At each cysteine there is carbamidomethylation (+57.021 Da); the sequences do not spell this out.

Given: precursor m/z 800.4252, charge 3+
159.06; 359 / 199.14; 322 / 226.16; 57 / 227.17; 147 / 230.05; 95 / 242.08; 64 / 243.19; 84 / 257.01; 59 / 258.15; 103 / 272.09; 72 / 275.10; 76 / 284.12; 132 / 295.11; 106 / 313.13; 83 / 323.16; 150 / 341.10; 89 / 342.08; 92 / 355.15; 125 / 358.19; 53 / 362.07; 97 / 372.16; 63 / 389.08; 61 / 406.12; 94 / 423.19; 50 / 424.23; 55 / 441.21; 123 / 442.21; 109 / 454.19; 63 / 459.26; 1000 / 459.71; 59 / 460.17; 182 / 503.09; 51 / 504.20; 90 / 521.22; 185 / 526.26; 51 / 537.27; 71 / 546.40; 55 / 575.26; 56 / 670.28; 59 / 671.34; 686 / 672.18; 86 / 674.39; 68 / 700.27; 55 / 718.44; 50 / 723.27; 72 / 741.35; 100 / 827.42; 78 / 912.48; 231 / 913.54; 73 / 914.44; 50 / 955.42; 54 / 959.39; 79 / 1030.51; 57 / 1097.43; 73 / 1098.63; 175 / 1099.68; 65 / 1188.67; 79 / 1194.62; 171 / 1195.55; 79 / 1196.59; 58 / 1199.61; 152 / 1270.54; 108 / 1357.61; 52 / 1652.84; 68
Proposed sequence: LLNN[Deamidated]KYPDAVATWLKPDPSQK
Reliability: tentative
Competing matches: LLN[Deamidated]NKYPDAVATWLKPDPSQK (tentative)
Neutral mass: 2398.254 Da
Identified fragments for the leading candidate: {"159.06": "imm. W", "199.14": "a2", "227.17": "b2", "230.05": "y4²⁺", "258.15": "y2-NH3", "275.10": "y2", "313.13": "a3", "323.16": "b3-H2O", "341.10": "b3", "362.07": "y3", "424.23": "y11³⁺", "441.21": "y4-H2O", "459.26": "y4", "671.34": "y6", "672.18": "y6 isotope", "912.48": "y8", "959.39": "b8", "1030.51": "b9", "1098.63": "y9", "1099.68": "y9 isotope", "1199.61": "y10", "1270.54": "y11", "1652.84": "y15"}

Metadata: For digestion, trypsin was used. The fragmentation method was HCD. Fragment tolerance: 0.5 m/z.